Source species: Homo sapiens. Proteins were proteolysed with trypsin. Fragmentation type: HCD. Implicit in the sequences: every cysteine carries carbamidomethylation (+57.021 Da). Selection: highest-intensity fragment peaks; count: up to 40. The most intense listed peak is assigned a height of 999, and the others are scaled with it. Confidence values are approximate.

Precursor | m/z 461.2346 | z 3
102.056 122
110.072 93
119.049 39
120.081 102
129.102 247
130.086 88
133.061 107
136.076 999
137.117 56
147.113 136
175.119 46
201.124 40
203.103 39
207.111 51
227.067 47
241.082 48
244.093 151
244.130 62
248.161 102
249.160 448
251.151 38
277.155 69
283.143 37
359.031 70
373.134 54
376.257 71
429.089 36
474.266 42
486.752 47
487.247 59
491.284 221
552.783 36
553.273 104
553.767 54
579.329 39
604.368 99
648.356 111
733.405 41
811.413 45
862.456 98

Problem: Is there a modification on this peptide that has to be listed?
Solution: Yes. On the peptide: deamidation on N8.

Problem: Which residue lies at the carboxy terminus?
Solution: It is lysine (K).

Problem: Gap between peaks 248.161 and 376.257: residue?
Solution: For a gap of 128.096, the match is lysine (K), with residue mass 128.095.

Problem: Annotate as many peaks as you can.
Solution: y1+ +K 147.113; y2+ +T 248.161; y3+ +K 376.257; y4+ +N[Deamidated] 491.284; y5+ +L 604.368; y6+ +E 733.405; y7+ +E 862.456; y9++ +DQ 553.273; b2+ +YI 277.155; y1-H2O+ 129.102; y1-NH3+ 130.086; y8-H2O++ 486.752; y8-NH3++ 487.247; a2+ 249.160; internal DQ 244.093; internal N[Deamidated]K 244.130; internal DQE 373.134; imm E 102.056; imm Y 136.076

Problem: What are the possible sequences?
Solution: YIDQEELN[Deamidated]KTK, probability 99%

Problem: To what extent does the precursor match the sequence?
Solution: Using the theoretical m/z of 461.2330, one obtains an error of +3.4 ppm.

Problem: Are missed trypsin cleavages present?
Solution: The peptide has 1, after K9.

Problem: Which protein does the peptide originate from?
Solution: Heat shock protein HSP 90-alpha A2 (HSP90AA2P, Q14568), residues 283 to 293 (other genes whose proteins hold it: 3).